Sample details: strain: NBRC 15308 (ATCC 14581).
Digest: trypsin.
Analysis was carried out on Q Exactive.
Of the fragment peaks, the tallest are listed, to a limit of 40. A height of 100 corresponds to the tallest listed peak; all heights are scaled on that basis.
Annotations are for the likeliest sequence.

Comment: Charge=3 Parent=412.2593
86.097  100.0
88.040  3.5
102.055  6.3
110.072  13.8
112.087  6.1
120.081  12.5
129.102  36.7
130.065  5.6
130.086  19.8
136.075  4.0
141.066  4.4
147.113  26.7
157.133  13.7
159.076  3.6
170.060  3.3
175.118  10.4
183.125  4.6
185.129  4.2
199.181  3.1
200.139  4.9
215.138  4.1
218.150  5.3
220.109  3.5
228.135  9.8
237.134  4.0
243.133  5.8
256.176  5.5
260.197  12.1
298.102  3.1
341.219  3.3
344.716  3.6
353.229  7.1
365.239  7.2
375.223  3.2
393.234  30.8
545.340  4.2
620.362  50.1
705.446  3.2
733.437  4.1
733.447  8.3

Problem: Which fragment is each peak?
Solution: 147.113 -> y1 +K, 260.197 -> y2 +I, 256.176 -> b2 +RV, 393.234 -> b3 +H, 620.362 -> b5 +IN, 733.447 -> b6 +I, 129.102 -> y1-18, 130.086 -> y1-17, 120.081 -> b2-17^2, 375.223 -> b3-18, 365.239 -> a3, 705.446 -> a6, 200.139 -> int IN-28, 215.138 -> int LE-28, 228.135 -> int IN, 237.134 -> int VH, 243.133 -> int LE, 341.219 -> int INI, 86.097 -> imm. L/I, 102.055 -> imm. E, 110.072 -> imm. H, 112.087 -> imm. R-17

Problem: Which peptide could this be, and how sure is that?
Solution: RVHINILEIK
How sure: near certain, 99%

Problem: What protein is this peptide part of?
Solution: Small ribosomal subunit protein uS3 (rpsC, A0A0B6AS60), residues 97 to 106.

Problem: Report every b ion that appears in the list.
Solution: b2, b3, b5 and b6.

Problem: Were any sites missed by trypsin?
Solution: 1 (after R1).